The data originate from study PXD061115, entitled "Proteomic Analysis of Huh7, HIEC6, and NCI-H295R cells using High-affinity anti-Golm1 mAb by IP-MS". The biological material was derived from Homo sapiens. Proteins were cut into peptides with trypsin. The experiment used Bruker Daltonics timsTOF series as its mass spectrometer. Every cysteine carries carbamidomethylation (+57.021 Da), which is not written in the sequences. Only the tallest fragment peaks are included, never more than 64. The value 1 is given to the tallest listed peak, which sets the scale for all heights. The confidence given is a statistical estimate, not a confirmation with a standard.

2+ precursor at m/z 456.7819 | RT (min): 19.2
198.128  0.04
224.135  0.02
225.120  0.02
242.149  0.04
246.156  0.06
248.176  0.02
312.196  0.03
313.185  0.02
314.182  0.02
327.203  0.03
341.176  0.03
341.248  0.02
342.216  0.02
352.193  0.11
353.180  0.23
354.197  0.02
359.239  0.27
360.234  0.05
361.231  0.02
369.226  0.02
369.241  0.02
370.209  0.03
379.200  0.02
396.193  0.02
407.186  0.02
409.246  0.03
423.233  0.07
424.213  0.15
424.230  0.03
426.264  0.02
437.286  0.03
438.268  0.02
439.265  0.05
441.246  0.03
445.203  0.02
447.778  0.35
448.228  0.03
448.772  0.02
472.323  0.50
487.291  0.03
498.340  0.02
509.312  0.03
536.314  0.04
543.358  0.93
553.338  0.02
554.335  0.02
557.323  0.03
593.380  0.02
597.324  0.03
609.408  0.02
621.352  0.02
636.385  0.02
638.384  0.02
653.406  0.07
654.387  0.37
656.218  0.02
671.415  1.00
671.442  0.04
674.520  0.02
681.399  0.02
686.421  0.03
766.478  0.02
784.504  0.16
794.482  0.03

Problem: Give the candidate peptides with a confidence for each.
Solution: QLQALLAR (prob. 99%)

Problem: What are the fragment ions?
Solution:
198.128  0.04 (unknown)
224.135  0.02 (unknown)
225.120  0.02 (b2-NH3+)
242.149  0.04 (b2+)
246.156  0.06 (y2+)
248.176  0.02 (unknown)
312.196  0.03 (unknown)
313.185  0.02 (internal LQA)
314.182  0.02 (unknown)
327.203  0.03 (unknown)
341.176  0.03 (unknown)
341.248  0.02 (unknown)
342.216  0.02 (a3+)
352.193  0.11 (b3-H2O+)
353.180  0.23 (b3-NH3+)
354.197  0.02 (unknown)
359.239  0.27 (y3+)
360.234  0.05 (unknown)
361.231  0.02 (unknown)
369.226  0.02 (unknown)
369.241  0.02 (unknown)
370.209  0.03 (b3+)
379.200  0.02 (unknown)
396.193  0.02 (unknown)
407.186  0.02 (unknown)
409.246  0.03 (unknown)
423.233  0.07 (b4-H2O+)
424.213  0.15 (b4-NH3+)
424.230  0.03 (unknown)
426.264  0.02 (unknown)
437.286  0.03 (unknown)
438.268  0.02 (unknown)
439.265  0.05 (unknown)
441.246  0.03 (b4+)
445.203  0.02 (unknown)
447.778  0.35 (parent-H2O++)
448.228  0.03 (unknown)
448.772  0.02 (unknown)
472.323  0.50 (y4+)
487.291  0.03 (unknown)
498.340  0.02 (unknown)
509.312  0.03 (unknown)
536.314  0.04 (b5-H2O+)
543.358  0.93 (y5+)
553.338  0.02 (unknown)
554.335  0.02 (b5+)
557.323  0.03 (unknown)
593.380  0.02 (unknown)
597.324  0.03 (unknown)
609.408  0.02 (unknown)
621.352  0.02 (unknown)
636.385  0.02 (unknown)
638.384  0.02 (unknown)
653.406  0.07 (unknown)
654.387  0.37 (y6-NH3+)
656.218  0.02 (unknown)
671.415  1.00 (y6+)
671.442  0.04 (unknown)
674.520  0.02 (unknown)
681.399  0.02 (unknown)
686.421  0.03 (unknown)
766.478  0.02 (unknown)
784.504  0.16 (y7+)
794.482  0.03 (unknown)